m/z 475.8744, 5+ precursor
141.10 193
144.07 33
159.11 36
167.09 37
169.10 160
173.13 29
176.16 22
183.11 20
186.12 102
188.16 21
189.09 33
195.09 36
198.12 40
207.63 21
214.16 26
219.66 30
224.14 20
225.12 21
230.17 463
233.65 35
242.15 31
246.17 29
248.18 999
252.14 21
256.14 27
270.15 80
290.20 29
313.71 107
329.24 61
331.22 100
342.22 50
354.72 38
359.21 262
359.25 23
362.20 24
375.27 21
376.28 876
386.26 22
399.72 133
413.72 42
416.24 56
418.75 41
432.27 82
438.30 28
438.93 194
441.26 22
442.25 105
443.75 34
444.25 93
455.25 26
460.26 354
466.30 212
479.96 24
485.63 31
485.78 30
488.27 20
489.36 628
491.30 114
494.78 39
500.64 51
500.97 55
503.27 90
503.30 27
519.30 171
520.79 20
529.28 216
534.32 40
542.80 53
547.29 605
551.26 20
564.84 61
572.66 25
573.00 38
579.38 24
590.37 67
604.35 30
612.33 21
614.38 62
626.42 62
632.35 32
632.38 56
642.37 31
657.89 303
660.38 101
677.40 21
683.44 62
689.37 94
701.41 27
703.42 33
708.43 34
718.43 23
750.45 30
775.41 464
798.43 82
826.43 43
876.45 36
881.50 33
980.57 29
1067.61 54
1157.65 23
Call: (tmt)-ETSLDTK(tmt)SVSE(cam)GHLK(tmt)
P(correct): 0.45
Other contenders: none
Peak annotations: 167.09: internal GH-28 | 189.09: internal TS | 195.09: internal GH | 230.17: whole tag | 313.71: y3(2+) | 331.22: a1 | 342.22: y4(2+) | 359.21: b1 | 359.25: y1-17 | 376.28: y1 | 432.27: a2 | 442.25: b2-18 | 460.26: b2 | 489.36: y2 | 500.64: y9(3+) | 500.97: y9(3+)+i | 519.30: a3 | 529.28: b3-18 | 534.32: y10(3+) | 547.29: b3 | 572.66: y11(3+) | 573.00: y11(3+)+i | 626.42: y3 | 632.38: a4 | 642.37: b4-18 | 660.38: b4 | 683.44: y4 | 701.41: b9-18(2+) | 750.45: y9(2+) | 775.41: b5 | 876.45: b6

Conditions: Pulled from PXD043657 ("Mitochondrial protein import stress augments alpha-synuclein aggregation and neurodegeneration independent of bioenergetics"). Taxon: Mus musculus. Recorded for this sample: material: spinal cord, Triton X-100 insoluble fraction; extract: 0.5% Triton X-100 insoluble fraction. Digestion protease: trypsin. MS/MS acquired on Orbitrap Fusion Lumos.